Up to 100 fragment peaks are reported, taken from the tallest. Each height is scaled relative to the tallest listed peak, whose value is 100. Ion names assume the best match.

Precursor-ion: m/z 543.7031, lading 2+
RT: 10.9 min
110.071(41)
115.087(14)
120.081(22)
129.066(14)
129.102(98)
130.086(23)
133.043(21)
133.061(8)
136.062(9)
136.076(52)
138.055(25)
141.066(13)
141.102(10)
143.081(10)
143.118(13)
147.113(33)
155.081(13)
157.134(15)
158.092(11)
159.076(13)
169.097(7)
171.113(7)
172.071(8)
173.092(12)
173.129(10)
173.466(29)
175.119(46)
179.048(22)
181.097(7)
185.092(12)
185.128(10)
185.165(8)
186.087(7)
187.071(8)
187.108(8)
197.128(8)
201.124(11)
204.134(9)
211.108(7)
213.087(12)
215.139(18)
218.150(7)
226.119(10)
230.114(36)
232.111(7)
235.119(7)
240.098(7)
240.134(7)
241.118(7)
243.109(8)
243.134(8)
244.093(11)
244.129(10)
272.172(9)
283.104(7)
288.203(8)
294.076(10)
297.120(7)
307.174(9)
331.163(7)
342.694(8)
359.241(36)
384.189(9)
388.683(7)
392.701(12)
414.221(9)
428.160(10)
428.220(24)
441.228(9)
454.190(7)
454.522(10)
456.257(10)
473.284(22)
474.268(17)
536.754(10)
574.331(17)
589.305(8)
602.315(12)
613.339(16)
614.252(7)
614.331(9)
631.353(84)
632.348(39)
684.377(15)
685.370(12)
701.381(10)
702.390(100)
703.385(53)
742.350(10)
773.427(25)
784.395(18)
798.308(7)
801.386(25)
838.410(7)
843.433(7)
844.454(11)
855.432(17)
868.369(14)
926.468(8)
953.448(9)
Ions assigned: 120.081 = Imm-F, 129.066 = b2, 133.043 = Imm-C(cam), 179.048 = y1, 294.076 = y2, 798.308 = y6
Peptide matches:
- AGC[Carbamidomethyl]NDKFDC[Carbamidomethyl] [90%]
Calculated monoisotopic mass: 1085.3906 Da
Precursor error: +0.9 ppm
Share of listed intensity explained: 6%
Backbone bonds with an ion: 4 of 8
Order not fixed by the main ion series: A1-G2, N4-F7

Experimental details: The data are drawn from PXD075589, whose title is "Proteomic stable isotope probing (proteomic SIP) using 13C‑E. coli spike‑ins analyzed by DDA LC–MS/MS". The sample: organism: mouse gut microbiome with Escherichia coli spike-in; material: feces peptides spiked with E. coli peptides; treatment: 13C-labeled E. coli peptide spike-in; dose: 2 atom% 13C. The protease used was trypsin. Recorded with HCD fragmentation (instrument: Orbitrap Fusion).